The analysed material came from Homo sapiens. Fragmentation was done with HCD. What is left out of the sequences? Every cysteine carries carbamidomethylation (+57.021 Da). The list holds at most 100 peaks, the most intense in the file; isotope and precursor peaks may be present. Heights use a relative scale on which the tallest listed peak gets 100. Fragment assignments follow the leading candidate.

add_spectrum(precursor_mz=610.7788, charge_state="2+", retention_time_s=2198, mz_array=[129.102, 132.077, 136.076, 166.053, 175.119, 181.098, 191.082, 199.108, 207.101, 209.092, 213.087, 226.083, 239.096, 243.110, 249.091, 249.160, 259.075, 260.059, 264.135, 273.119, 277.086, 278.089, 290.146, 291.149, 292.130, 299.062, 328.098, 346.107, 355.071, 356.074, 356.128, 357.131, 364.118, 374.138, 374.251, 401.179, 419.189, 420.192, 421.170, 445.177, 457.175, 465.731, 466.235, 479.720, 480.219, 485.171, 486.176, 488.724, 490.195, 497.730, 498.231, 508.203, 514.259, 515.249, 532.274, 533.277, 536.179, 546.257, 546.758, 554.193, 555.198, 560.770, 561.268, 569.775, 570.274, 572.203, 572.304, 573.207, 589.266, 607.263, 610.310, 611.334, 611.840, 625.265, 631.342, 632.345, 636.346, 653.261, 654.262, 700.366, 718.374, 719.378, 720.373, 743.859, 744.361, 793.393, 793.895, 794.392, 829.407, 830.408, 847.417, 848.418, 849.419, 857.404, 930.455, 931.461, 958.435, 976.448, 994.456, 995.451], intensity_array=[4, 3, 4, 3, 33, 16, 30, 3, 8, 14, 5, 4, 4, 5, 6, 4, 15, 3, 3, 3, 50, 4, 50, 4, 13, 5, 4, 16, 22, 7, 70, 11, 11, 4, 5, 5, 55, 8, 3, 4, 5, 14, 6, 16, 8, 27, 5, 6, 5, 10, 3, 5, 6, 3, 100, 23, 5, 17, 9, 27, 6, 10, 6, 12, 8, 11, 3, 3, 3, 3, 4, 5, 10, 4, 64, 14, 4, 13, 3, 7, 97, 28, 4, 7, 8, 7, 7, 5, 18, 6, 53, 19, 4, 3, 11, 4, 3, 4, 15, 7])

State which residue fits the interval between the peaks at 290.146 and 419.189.
gap=129.043; residue=glutamate (E); residue mass=129.043

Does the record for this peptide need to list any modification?
Yes, namely oxidation on M3.

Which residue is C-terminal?
R = arginine.

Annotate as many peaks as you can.
175.119 [y1] | 199.108 [a2] | 209.092 [b2-H2O] | 249.091 [int M(ox)E-CO] | 259.075 [int M(ox)E-H2O] | 273.119 [y2-NH3] | 277.086 [int M(ox)E] | 278.089 [int M(ox)E isotope] | 290.146 [y2] | 291.149 [y2 isotope] | 346.107 [int M(ox)ES-H2O] | 356.128 [b3-H2O] | 357.131 [b3-H2O isotope] | 364.118 [int M(ox)ES] | 374.138 [b3] | 401.179 [y3-H2O] | 419.189 [y3] | 420.192 [y3 isotope] | 465.731 [y8-CH4SO(2+)] | 466.235 [y8-CH4SO(2+) isotope] | 485.171 [b4-H2O] | 486.176 [b4-H2O isotope] | 488.724 [y8-H2O(2+)] | 497.730 [y8(2+)] | 498.231 [y8(2+) isotope] | 514.259 [y4-H2O] | 515.249 [y4-NH3] | 532.274 [y4] | 533.277 [y4 isotope] | 546.257 [y9(2+)] | 546.758 [y9(2+) isotope] | 572.203 [b5-H2O] | 573.207 [b5-H2O isotope] | 631.342 [y5] | 632.345 [y5 isotope] | 700.366 [y6-H2O] | 718.374 [y6] | 719.378 [y6 isotope] | 829.407 [y7-H2O] | 830.408 [y7-H2O isotope] | 847.417 [y7] | 848.418 [y7 isotope] | 849.419 [y7 2nd isotope] | 930.455 [y8-CH4SO] | 931.461 [y8-CH4SO isotope] | 976.448 [y8-H2O] | 994.456 [y8] | 995.451 [y8 isotope]

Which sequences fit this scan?
EPM(ox)ESVLEDR
Confidence: almost certain, 99%

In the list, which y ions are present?
y1, y2, y3, y4, y5, y6, y7, y8 and y9.

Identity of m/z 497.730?
mz=497.730; ion=y8(2+); description=the last 8 residues (MESVLEDR), charge 2+